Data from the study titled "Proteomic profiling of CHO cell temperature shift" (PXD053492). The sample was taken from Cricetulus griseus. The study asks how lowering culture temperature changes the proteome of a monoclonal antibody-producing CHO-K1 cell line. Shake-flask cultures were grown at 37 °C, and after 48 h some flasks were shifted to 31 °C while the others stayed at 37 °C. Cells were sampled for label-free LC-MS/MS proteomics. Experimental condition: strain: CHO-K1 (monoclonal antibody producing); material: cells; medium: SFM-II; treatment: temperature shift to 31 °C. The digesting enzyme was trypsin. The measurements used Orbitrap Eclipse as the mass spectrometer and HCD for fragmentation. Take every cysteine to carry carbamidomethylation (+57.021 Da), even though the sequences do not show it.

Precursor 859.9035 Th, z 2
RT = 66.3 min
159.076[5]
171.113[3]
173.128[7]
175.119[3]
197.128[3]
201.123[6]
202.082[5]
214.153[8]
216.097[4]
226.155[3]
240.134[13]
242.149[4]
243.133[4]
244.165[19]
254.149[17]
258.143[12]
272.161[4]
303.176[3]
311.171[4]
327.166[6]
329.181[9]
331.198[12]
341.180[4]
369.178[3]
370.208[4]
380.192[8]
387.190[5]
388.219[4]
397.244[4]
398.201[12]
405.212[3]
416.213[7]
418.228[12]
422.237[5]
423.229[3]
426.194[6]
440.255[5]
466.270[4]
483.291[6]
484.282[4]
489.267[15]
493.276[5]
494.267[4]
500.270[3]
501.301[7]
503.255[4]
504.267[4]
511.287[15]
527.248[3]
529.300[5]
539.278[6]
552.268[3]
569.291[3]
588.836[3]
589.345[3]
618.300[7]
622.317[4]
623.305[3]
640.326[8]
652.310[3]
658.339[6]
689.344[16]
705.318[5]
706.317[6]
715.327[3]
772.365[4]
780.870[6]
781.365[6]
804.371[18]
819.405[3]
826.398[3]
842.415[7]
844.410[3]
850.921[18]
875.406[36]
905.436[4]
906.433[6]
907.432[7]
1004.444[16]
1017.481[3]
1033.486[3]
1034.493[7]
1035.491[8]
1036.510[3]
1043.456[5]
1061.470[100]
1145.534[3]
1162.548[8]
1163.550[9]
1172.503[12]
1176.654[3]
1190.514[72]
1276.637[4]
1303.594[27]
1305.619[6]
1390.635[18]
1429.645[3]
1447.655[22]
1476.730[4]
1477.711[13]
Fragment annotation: y2 = 244.17 | y3 = 331.20 | y4 = 418.23 | y5 = 489.27 | y6 = 618.30 | y7 = 689.34 | y8 = 804.37 | y9 = 875.41 | y10 = 1004.44 | y11 = 1061.47 | y12 = 1190.51 | y13 = 1303.59 | y13++ = 652.31 | y14 = 1390.64 | y15 = 1447.66 | y16++ = 780.87 | b2 = 159.08 | b3 = 272.16 | b4 = 329.18 | b5 = 416.21 | b6 = 529.30 | b7 = 658.34 | b9 = 844.41 | y2-H2O = 226.16 | y11-H2O = 1043.46 | y12-H2O = 1172.50 | y15-H2O = 1429.65 | y15-H2O++ = 715.33 | y16-NH3++ = 772.37 | b3-H2O = 254.15 | b4-H2O = 311.17 | b5-H2O = 398.20 | b6-H2O = 511.29 | b7-H2O = 640.33 | b9-H2O = 826.40 | a5 = 388.22 | a6 = 501.30 | internal LG = 171.11 | internal SL-CO = 173.13 | internal SL = 201.12 | internal SLG-H2O = 240.13 | internal LE = 243.13 | internal SLG = 258.14 | y16++ iso1 = 781.37
Top candidate: ASLGSLEGEADAEASSPK [0.99]
Mods: none | Elemental formula: C70H115N19O31 | Theoretical neutral mass: 1717.8006 Da | Precursor mass error: -4.8 ppm | Explained intensity: 68% | Cleavages seen: 15 of 17 | Order taken from the database: A1-S2, P17-K18